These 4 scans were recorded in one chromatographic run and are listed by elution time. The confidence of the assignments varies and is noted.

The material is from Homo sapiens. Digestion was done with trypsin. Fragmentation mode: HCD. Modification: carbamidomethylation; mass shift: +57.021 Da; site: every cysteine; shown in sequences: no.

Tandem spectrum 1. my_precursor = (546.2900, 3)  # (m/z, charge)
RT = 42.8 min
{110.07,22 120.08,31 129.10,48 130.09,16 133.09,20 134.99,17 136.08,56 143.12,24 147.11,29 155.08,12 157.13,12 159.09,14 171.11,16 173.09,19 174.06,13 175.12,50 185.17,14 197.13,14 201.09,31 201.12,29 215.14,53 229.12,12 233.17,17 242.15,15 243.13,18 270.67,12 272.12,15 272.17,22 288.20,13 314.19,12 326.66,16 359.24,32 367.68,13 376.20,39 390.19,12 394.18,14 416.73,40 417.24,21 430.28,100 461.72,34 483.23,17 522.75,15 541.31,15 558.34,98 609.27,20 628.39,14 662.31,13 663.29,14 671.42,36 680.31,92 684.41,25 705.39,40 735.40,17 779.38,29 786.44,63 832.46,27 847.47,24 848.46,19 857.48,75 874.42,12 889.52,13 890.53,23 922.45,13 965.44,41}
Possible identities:
1) AGQHSQAVADLQAALR isolated at M+1: 90%
Organism: Homo sapiens
Interpreted peaks: 175.12 (y1), 288.20 (y2), 359.24 (y3), 430.28 (y4), 558.34 (y5), 671.42 (y6), 786.44 (y7), 857.48 (y8), 394.18 (b4), 609.27 (b6), 680.31 (b7), 779.38 (b8), 390.19 (b8++), 965.44 (b10), 483.23 (b10++), 541.31 (y5-NH3), 663.29 (b7-NH3), 143.12 (internal AV-CO), 171.11 (internal AV), 201.12 (internal DL-CO), 229.12 (internal DL), 242.15 (internal LQ), 110.07 (Imm-H)

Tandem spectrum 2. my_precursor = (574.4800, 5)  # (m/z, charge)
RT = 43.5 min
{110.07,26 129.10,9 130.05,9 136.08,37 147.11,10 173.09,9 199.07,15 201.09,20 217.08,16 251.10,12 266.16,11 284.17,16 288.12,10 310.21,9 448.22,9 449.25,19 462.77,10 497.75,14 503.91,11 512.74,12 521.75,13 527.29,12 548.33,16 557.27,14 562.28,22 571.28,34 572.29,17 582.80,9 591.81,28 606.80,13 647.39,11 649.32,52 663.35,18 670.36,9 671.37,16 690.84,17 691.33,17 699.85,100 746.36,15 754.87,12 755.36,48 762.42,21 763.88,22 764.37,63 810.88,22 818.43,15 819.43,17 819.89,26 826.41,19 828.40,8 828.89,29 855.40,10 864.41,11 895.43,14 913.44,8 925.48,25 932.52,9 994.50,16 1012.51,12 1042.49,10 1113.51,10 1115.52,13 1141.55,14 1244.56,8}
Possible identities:
1) VPTHIVDYSEAEQTDEELREEIHK isolated at M+1: 50%
2) VPTHIVDYSEAEQ[+0.9840]TDEELREEIHK: 40%
Either deamidation, or the instrument picked a heavier isotope.
Organism: Homo sapiens
Interpreted peaks (best match): 147.11 (y1), 284.17 (y2), 462.77 (y7++), 527.29 (y8++), 591.81 (y9++), 649.32 (y10++), 699.85 (y11++), 763.88 (y12++), 828.40 (y13++), 647.39 (b6), 762.42 (b7), 925.48 (b8), 1012.51 (b9), 1141.55 (b10), 571.28 (b10++), 606.80 (b11++), 129.10 (y1-H2O), 266.16 (y2-H2O), 582.80 (y9-H2O++), 690.84 (y11-H2O++), 691.33 (y11-NH3++), 754.87 (y12-H2O++), 755.36 (y12-NH3++), 819.89 (y13-NH3++), 855.40 (y14-NH3++), 994.50 (b9-H2O), 497.75 (b9-H2O++), 562.28 (b10-H2O++), 173.09 (internal EA-CO), 199.07 (internal SE-H2O), 201.09 (internal EA), 217.08 (internal SE), 251.10 (internal YS), 288.12 (internal SEA), 449.25 (internal PTHI), 663.35 (internal PTHIVD), 110.07 (Imm-H), 136.08 (Imm-Y)

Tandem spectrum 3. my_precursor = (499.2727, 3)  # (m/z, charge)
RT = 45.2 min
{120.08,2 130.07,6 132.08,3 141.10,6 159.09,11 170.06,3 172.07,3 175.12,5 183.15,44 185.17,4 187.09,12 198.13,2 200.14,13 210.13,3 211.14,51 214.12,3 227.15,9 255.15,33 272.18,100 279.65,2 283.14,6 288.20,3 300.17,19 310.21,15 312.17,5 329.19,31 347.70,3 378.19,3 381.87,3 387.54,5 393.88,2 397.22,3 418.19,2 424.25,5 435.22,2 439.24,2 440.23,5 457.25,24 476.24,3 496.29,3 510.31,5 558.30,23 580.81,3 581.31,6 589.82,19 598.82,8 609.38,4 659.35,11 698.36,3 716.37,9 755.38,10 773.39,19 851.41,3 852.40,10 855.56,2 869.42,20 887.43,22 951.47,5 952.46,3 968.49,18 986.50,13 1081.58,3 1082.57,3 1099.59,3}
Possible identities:
1) WIPLVNGGTTQGPR: 99%
Organism: Homo sapiens
Interpreted peaks: 175.12 (y1), 329.19 (y3), 457.25 (y4), 558.30 (y5), 279.65 (y5++), 659.35 (y6), 716.37 (y7), 773.39 (y8), 887.43 (y9), 986.50 (y10), 1099.59 (y11), 598.82 (y12++), 300.17 (b2), 397.22 (b3), 510.31 (b4), 609.38 (b5), 312.17 (y3-NH3), 439.24 (y4-H2O), 440.23 (y4-NH3), 698.36 (y7-H2O), 755.38 (y8-H2O), 378.19 (y8-H2O++), 869.42 (y9-H2O), 435.22 (y9-H2O++), 968.49 (y10-H2O), 1081.58 (y11-H2O), 1082.57 (y11-NH3), 589.82 (y12-H2O++), 172.07 (internal NG), 183.15 (internal IP-CO), 211.14 (internal IP), 214.12 (internal VN), 310.21 (internal PLV), 424.25 (internal PLVN), 159.09 (Imm-W)

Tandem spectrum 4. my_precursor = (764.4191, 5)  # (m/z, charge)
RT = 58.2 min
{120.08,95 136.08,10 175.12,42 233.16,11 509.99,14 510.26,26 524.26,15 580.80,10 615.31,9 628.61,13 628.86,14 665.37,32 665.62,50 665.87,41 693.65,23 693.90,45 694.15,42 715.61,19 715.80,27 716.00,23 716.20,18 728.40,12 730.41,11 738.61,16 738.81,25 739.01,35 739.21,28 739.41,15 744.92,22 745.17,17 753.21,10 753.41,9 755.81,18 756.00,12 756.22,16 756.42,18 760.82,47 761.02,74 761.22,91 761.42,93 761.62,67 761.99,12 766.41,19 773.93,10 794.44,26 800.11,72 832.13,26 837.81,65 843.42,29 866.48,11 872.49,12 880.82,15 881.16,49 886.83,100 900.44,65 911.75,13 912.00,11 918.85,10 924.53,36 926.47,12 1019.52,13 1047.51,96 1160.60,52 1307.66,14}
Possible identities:
1) EDRLTLDGFLFLNTLFIQRGRHETTWTILRR: 90%
Organism: Homo sapiens
Interpreted peaks: 175.12 (y1), 800.11 (y19+++), 837.81 (y20+++), 886.83 (y21+++), 924.53 (y22+++), 715.61 (y29^5), 738.61 (y30^5), 615.31 (b5), 843.42 (b7), 900.44 (b8), 1047.51 (b9), 524.26 (b9++), 1160.60 (b10), 580.80 (b10++), 1307.66 (b11), 1019.52 (a9), 760.82 (parent-H2O^5), 761.02 (parent-NH3^5), 120.08 (Imm-F), 715.80 (y29^5 isotope), 716.00 (y29^5 2nd isotope), 716.20 (y29^5 3rd isotope), 738.81 (y30^5 isotope), 739.01 (y30^5 2nd isotope), 739.21 (y30^5 3rd isotope), 761.22 (parent-NH3^5 isotope), 761.42 (parent-NH3^5 2nd isotope), 761.62 (parent-NH3^5 3rd isotope)